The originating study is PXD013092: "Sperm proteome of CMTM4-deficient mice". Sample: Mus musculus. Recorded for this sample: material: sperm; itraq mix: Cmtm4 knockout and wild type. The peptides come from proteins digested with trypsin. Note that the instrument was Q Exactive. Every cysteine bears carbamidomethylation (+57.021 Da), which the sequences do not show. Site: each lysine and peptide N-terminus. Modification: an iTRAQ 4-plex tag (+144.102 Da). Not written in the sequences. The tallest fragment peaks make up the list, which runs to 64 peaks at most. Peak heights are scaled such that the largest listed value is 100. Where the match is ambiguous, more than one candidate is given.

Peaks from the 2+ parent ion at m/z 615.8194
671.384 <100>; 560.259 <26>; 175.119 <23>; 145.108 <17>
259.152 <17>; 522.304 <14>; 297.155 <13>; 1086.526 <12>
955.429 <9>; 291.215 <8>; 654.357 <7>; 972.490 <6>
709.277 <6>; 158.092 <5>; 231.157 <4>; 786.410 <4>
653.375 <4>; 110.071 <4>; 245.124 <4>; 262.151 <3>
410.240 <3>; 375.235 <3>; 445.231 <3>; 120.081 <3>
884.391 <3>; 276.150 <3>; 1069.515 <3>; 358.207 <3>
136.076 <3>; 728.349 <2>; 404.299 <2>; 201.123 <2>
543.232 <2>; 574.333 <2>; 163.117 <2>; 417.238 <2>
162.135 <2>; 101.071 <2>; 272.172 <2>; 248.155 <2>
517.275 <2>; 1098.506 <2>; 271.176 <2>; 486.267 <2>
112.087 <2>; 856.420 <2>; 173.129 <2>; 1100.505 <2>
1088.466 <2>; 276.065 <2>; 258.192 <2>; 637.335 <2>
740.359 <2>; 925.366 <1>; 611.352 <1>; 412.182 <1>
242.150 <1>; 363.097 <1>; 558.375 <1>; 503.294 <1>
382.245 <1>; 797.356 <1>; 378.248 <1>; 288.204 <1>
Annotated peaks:
- imm. Q, 101.071
- imm. R-NH3, 112.087
- tag ion, 145.108
- y1-NH3, 158.092
- LS-CO internal, 173.129
- y1, 175.119
- LS internal, 201.123
- a1, 231.157
- QL internal, 242.150
- y2-NH3, 245.124
- b1, 259.152
- y2, 262.151
- PAQ internal, 297.155
- y3-NH3, 358.207
- y3, 375.235
- PAQL internal, 410.240
- DPAQ internal, 412.182
- a2, 417.238
- b2, 445.231
- y4-NH3, 486.267
- y4, 503.294
- b3-NH3, 543.232
- b3, 560.259
- y5, 574.333
- y6-H2O, 653.375
- y6-NH3, 654.357
- y6, 671.384
- b5, 728.349
- y7, 786.410
- y8, 972.490
Candidates, best first:
1. NWDPAQLSR (firm, 99%)
Monoisotopic mass: 1229.6275 Da
Precursor error: -2.6 ppm
Source protein: Vacuolar protein sorting-associated protein 45 (Vps45, P97390)
Position in protein: 149-157
Measured neutral mass: 1229.624 Da